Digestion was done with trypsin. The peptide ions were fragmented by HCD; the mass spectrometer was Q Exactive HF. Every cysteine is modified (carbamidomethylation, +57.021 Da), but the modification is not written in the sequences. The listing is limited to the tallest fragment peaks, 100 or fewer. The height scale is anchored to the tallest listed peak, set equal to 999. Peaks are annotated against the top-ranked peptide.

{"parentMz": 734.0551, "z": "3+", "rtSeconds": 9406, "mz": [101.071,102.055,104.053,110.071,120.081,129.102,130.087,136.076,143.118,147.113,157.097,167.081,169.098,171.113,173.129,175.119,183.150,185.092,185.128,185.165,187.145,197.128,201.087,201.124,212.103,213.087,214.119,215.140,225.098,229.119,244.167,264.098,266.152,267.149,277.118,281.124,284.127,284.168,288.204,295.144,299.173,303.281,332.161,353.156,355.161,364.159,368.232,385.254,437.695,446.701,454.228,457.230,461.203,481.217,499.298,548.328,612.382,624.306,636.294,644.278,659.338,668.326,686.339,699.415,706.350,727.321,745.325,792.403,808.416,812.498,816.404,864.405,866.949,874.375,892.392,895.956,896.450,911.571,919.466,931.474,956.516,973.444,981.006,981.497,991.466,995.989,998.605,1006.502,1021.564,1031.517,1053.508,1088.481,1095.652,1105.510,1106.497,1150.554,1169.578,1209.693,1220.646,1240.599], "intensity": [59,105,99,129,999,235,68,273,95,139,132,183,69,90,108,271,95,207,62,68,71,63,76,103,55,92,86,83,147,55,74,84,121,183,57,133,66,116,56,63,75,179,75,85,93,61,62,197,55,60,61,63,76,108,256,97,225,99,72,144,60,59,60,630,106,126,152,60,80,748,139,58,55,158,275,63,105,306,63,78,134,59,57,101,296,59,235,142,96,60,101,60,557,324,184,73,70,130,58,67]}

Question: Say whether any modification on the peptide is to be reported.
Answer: The answer is no.

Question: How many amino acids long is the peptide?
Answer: The peptide is 19 residues long.

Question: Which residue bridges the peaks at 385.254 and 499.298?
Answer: The gap amounts to 114.044; the matching residue is asparagine (N) at residue mass 114.043.

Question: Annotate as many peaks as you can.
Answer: 175.119 -> y(1)+ +R; 288.204 -> y(2)+ +I; 385.254 -> y(3)+ +P; 499.298 -> y(4)+ +N; 612.382 -> y(5)+ +L; 699.415 -> y(6)+ +S; 812.498 -> y(7)+ +L; 911.571 -> y(8)+ +V; 998.605 -> y(9)+ +S; 1095.652 -> y(10)+ +P; 548.328 -> y(10)++; 1209.693 -> y(11)+ +N; 225.098 -> b(2)+ +SH; 353.156 -> b(3)+ +Q; 481.217 -> b(4)+ +Q; 644.278 -> b(5)+ +Y; 745.325 -> b(6)+ +T; 892.392 -> b(7)+ +F; 446.701 -> b(7)++; 991.466 -> b(8)+ +V; 1105.510 -> b(9)+ +N; 368.232 -> y(3)-NH3+; 727.321 -> b(6)-H2O+; 364.159 -> b(6)-H2O++; 874.375 -> b(7)-H2O+; 437.695 -> b(7)-H2O++; 973.444 -> b(8)-H2O+; 1088.481 -> b(9)-NH3+; 636.294 -> b(11)-H2O++; 864.405 -> a(7)+; 157.097 -> int. PS-CO; 167.081 -> int. PS-H2O; 173.129 -> int. LS-CO; 185.092 -> int. PS; 201.124 -> int. LS; 212.103 -> int. NP; 214.119 -> int. VN; 101.071 -> imm(Q); 110.071 -> imm(H); 120.081 -> imm(F); 136.076 -> imm(Y)

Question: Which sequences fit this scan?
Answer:
1) SHQQYTFVNPSVLSLNPIR	0.99